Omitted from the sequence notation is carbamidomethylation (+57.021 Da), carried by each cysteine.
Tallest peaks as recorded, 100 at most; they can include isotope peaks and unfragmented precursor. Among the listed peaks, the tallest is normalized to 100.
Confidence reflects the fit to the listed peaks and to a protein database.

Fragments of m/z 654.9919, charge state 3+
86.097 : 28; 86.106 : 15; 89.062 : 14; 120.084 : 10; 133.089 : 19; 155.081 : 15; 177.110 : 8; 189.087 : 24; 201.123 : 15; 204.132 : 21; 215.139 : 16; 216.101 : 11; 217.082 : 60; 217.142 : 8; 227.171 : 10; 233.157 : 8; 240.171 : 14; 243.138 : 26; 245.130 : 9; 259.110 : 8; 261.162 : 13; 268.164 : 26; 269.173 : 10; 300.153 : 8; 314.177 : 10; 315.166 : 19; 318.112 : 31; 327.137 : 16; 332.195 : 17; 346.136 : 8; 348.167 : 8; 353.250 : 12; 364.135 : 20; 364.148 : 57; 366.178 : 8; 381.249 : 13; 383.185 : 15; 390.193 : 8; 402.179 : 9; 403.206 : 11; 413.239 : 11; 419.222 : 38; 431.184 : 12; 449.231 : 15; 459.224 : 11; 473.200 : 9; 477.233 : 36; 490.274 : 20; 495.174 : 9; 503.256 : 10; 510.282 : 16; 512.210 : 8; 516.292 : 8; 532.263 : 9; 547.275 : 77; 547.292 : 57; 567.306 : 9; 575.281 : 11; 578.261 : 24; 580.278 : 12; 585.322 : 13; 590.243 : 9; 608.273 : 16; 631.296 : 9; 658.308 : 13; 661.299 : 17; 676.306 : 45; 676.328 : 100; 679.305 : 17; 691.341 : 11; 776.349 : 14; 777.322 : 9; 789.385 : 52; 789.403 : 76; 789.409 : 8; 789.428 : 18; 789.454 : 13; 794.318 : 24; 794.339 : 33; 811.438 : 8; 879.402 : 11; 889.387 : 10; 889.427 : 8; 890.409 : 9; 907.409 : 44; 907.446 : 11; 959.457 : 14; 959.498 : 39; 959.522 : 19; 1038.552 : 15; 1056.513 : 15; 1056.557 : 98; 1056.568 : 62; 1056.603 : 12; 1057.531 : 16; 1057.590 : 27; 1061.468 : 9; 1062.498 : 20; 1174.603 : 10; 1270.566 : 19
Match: SEFLMADIPGIIEGASQGK (confidence 99%)
Modified residues: none
Elemental formula: C86H139N21O29S
Mass error: -11.7 ppm
Bonds covered: 14 of 18
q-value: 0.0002
Neutral mass: 1961.954 Da
Residues whose order the peaks leave open: S1-E2, G10-I11, G14-A15, G18-K19
Peak labels: 86.097 is immonium L/I; 189.087 is a2+; 204.132 is y2+; 217.082 is b2+; 268.164 is internal IPG; 300.153 is internal ADI; 315.166 is y3-NH3+; 318.112 is internal MAD; 332.195 is y3+; 346.136 is b3-H2O+; 364.148 is b3+; 381.249 is internal IPGI; 413.239 is internal GIIE; 419.222 is y4+; 459.224 is b4-H2O+; 477.233 is b4+; 547.292 is y6+; 580.278 is a5+; 585.322 is y12++; 608.273 is b5+; 658.308 is y7-H2O+; 661.299 is b6-H2O+; 676.328 is y7+; 679.305 is b6+; 789.409 is y8+; 794.339 is b7+; 889.427 is b8-H2O+; 907.409 is b8+; 959.522 is y10+; 1038.552 is y11-H2O+; 1056.568 is y11+; 1174.603 is b11+

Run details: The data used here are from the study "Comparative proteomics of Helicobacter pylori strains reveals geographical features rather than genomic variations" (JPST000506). The study profiles the whole proteomes of 7 Helicobacter pylori strains by LC-MS/MS. It searches the data against a non-redundant tryptic peptide database built from 52 sequenced H. pylori genomes, so that strains without a sequenced genome can also be analysed. Strains are clustered by proteome profile and compared with genome-based clustering, and phosphorylation sites are identified. Recorded for this sample: organism: Helicobacter pylori. Proteolytic enzyme: trypsin.